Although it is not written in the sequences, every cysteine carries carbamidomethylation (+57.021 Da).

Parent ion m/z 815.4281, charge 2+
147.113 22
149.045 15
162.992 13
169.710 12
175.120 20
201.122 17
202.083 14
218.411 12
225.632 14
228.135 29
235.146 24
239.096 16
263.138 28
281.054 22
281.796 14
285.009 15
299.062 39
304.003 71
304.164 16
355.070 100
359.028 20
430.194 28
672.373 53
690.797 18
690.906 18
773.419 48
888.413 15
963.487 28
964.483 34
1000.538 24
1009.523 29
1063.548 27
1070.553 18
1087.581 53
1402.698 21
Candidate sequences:
1. LNSDISNITPWLEK [0.99]
PTMs: none
Chemical formula: C73H116N18O24
Calculated monoisotopic mass: 1628.8410 Da
Mass error: +0.4 ppm
Intensity explained: 29%
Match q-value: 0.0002
Precursor neutral mass: 1628.842 Da
Residues the ladder does not order: L1-N2, S3-D4, N7-I8, P10-E13
Explained peaks: 147.11 -> y1; 228.14 -> b2; 430.19 -> b4; 672.37 -> y5; 773.42 -> y6; 1000.54 -> y8; 1070.55 -> y9-NH3; 1087.58 -> y9

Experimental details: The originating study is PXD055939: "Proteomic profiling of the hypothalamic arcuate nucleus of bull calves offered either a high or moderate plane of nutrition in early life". The biological source of the sample is Bos taurus. Experimental condition: material: hypothalamic arcuate nucleus. The sample was digested using trypsin. Spectra were recorded on Q Exactive HF using HCD fragmentation.